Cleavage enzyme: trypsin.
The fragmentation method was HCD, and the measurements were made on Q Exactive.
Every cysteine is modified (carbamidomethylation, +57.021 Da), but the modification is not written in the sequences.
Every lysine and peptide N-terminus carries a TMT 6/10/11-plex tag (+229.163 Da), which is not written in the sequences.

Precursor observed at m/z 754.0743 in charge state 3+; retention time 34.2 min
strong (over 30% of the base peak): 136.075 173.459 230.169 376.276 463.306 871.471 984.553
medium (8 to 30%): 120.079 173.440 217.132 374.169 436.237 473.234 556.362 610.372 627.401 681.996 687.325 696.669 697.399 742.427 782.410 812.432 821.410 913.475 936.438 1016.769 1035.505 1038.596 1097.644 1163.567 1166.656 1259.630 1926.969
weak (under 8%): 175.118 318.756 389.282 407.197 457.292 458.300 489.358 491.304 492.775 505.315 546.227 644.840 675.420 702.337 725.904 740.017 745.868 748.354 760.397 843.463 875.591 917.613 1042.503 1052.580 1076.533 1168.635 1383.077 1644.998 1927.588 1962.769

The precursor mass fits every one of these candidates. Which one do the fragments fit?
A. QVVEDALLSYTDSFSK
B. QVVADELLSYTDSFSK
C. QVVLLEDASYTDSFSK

B

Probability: 99%
Peaks accounted for:
120.079 imm F
136.075 imm Y
230.169 intact tag
376.276 y1
457.292 b2
463.306 y2
556.362 b3
610.372 y3
627.401 b4
697.399 y4
742.427 b5
812.432 y5
871.471 b6
913.475 y6
984.553 b7
1076.533 y7
1097.644 b8
1163.567 y8
1166.656 b9-H2O
1259.630 y9-NH3